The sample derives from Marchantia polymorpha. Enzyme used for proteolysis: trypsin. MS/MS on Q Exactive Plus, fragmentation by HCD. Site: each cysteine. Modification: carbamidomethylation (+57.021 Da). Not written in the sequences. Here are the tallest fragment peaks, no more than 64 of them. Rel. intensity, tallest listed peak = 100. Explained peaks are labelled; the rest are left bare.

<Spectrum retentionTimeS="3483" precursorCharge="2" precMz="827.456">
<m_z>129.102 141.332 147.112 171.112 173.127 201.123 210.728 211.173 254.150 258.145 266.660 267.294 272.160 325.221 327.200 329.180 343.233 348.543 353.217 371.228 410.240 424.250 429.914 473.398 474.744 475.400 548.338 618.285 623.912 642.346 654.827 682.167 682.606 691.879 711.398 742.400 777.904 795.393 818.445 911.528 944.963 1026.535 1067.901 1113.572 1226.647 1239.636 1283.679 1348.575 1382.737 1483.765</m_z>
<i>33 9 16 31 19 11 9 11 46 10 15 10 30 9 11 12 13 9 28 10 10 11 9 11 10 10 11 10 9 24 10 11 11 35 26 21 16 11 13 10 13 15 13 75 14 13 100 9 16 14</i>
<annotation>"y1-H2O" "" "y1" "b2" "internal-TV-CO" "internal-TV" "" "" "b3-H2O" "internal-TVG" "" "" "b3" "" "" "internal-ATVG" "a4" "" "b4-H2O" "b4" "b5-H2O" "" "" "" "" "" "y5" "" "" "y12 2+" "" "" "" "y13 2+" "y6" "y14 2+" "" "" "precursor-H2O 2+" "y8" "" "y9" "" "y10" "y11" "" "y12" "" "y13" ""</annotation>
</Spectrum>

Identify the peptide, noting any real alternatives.
VATVGLSDTVYTATKK 99%

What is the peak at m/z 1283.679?
Peak m/z 1283.679 -> y12: the last 12 residues (GLSDTVYTATKK), charge 1+.

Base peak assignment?
You are looking at y12 at m/z 1283.679, which corresponds to the last 12 residues (GLSDTVYTATKK), charge 1+.

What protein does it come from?
CBS domain-containing protein (AXG93_2079s1210, A0A176VTJ3), residues 236 to 251; the same sequence is also encoded elsewhere (other genes: 1).